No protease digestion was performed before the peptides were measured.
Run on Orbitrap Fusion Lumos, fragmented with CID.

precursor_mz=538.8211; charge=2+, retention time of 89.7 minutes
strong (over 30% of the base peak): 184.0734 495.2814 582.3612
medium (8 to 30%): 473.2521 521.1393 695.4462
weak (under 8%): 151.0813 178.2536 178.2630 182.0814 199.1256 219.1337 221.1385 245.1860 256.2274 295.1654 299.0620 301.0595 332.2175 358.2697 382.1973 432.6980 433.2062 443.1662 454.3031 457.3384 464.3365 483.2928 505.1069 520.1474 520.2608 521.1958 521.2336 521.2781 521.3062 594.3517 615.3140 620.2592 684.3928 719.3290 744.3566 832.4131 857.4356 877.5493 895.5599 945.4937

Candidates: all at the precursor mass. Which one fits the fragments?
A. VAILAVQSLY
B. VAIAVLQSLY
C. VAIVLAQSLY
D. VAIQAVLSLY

D
Matched b and y ions per candidate: 5 for A, 6 for B, 5 for C and 9 for D.

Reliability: 0.99
Fragment assignments: 182.08 y1+ | 295.17 y2+ | 382.20 y3+ | 483.29 b5+ | 495.28 y4+ | 582.36 b6+ | 594.35 y5+ | 695.45 b7+ | 877.55 b9-H2O+ | 895.56 b9+